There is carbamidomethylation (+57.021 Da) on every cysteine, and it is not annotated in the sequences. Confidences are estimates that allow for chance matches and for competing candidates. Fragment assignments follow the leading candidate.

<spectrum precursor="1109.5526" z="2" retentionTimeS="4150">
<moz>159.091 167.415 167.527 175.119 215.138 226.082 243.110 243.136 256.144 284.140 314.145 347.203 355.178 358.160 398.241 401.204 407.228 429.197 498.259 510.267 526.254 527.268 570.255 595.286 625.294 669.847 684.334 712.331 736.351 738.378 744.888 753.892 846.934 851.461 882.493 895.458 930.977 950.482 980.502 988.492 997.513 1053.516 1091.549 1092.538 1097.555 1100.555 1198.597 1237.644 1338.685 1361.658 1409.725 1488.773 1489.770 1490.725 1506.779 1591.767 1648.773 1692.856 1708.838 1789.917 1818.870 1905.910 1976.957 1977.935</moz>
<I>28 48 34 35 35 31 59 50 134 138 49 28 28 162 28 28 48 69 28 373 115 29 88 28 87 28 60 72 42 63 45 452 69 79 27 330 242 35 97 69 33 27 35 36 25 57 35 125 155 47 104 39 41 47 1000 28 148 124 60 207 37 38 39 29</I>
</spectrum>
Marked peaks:
175.119 y1 +R
347.203 y3 +AT
510.267 y4 +Y
625.294 y5 +D
738.378 y6 +I
851.461 y7 +L
980.502 y8 +E
1237.644 y10 +KE
1338.685 y11 +T
669.847 y11(2+)
1409.725 y12 +A
1506.779 y13 +P
753.892 y13(2+)
1692.856 y14 +W
846.934 y14(2+)
1789.917 y15 +P
895.458 y15(2+)
930.977 y16(2+) +A
988.492 y17(2+) +D
243.136 b2 +LE
358.160 b3 +D
429.197 b4 +A
526.254 b5 +P
712.331 b6 +W
684.334 b12(2+)
1708.838 b15 +LID
1488.773 y13-18
744.888 y13-18(2+)
1091.549 b10-18
1092.538 b10-17
215.138 a2
401.204 a4
498.259 a5
1100.555 precursor-18(2+)
256.144 internal-PW-28
284.140 internal-PW
355.178 internal-APW
398.241 internal-PATK
159.091 imm(W)
1489.770 y13-18 iso1
Ranking:
1) LEDAPWPATKEELIDYATR, 99%
Modified residues: none; Chemical formula: C100H152N24O33; Monoisotopic mass: 2217.0954 Da; Error: -2.1 ppm; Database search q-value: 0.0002; Neutral mass: 2217.091 Da; Residues whose order the peaks leave open: L1-E2, K10-E11, A17-T18
Probably co-isolated: NQASGIGTEYTFTLAEEPYK [z=2] - b2 243.110, b3 314.145, y3 407.228, y6 736.351, y8 950.482, y9 1097.555, y10 1198.597, y11 1361.658, y14 1648.773, y16 1818.870, y17 1905.910, y18 1976.957

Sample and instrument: organism=Segatella baroniae B14. Sample details: strain: B14; material: cells; medium: M2-B. Digested with trypsin. Data were collected with HCD fragmentation on Q Exactive HF.